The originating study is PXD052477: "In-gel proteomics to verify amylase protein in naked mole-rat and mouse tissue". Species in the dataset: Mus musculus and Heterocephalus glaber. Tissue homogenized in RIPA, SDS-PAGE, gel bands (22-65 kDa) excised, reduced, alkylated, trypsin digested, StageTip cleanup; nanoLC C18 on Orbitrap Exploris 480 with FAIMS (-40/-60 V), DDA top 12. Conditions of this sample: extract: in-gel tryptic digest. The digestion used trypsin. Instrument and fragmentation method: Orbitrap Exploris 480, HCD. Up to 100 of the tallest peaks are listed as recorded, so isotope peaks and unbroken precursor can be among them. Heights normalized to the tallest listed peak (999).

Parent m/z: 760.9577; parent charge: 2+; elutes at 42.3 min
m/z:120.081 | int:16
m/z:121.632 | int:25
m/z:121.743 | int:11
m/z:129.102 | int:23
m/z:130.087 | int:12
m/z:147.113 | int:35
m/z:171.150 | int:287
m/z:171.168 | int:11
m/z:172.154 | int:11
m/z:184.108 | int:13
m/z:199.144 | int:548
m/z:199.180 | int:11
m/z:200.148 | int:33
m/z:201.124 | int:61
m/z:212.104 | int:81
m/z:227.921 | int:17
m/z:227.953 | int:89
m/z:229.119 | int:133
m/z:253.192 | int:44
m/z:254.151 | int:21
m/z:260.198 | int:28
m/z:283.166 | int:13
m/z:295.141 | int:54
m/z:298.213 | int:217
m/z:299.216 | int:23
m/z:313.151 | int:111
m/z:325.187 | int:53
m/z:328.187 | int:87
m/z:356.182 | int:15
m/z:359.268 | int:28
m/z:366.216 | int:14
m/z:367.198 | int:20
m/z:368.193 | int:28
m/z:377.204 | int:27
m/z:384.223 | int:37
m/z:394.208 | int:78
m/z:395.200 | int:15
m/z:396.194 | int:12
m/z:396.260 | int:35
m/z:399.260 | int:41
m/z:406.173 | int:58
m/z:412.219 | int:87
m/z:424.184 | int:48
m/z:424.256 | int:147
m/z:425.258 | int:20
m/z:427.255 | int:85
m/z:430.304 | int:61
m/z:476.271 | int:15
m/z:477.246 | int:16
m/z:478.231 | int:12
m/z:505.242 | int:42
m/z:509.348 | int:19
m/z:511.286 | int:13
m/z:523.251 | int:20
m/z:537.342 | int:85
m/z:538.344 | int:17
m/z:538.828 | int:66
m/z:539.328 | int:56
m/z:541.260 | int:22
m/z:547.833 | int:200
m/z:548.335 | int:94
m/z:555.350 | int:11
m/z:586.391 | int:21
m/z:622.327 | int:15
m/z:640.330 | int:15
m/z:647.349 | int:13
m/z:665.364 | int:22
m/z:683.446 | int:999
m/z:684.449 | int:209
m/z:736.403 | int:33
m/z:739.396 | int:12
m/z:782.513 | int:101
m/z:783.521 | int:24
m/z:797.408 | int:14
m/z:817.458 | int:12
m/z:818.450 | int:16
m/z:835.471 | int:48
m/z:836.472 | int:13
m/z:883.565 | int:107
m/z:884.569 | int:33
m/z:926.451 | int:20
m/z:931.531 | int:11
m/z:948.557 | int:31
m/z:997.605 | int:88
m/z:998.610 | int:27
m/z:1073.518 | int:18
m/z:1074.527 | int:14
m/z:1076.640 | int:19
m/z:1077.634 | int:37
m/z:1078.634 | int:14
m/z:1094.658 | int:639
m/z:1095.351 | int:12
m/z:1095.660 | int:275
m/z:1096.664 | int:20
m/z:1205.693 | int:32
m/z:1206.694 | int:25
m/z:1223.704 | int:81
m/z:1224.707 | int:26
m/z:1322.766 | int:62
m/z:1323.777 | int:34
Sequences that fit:
* VVVEPNTVPGVAVIK (99%)
Chemical formula: C70H121N17O20
Precursor mass error: +2.3 ppm
Share of listed intensity explained: 84%
Bond coverage: 12 of 14
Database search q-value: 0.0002
Protein match: Enoyl-CoA delta isomerase 1, mitochondrial (Eci1, A0AAX6QI10)
Position in protein: 37-51
Protein's organism: Heterocephalus glaber
Neutral mass: 1519.901 Da
Residues the ladder does not order: G10-V11
Matched peaks: 147.113 y1+, 260.198 y2+, 359.268 y3+, 430.304 y4+, 586.391 y6+, 683.446 y7+, 782.513 y8+, 883.565 y9+, 997.605 y10+, 1094.658 y11+, 547.833 y11++, 1223.704 y12+, 1322.766 y13+, 199.144 b2+, 298.213 b3+, 427.255 b4+, 739.396 b7+, 129.102 y1-H2O+, 130.087 y1-NH3+, 1076.640 y11-H2O+, 1077.634 y11-NH3+, 538.828 y11-H2O++, 1205.693 y12-H2O+, 171.150 a2+, 399.260 a4+, 184.108 int. PN-CO, 201.124 int. TV, 212.104 int. PN, 229.119 int. VE, 254.151 int. VPG, 295.141 int. PNT-H2O, 313.151 int. PNT, 325.187 int. PGVA, 328.187 int. VVE, 412.219 int. PNTV, 424.256 int. PGVAV, 537.342 int. PGVAVI, 172.154 a2+ 13C, 200.148 b2+ 13C, 299.216 b3+ 13C, 425.258 int. PGVAV 13C, 538.344 int. PGVAVI 13C, 539.328 y11-H2O++ 13C, 548.335 y11++ 13C, 684.449 y7+ 13C, 783.521 y8+ 13C, 884.569 y9+ 13C, 998.610 y10+ 13C, 1078.634 y11-NH3+ 13C, 1095.660 y11+ 13C, 1096.664 y11+ 13C2, 1206.694 y12-H2O+ 13C, 1224.707 y12+ 13C, 1323.777 y13+ 13C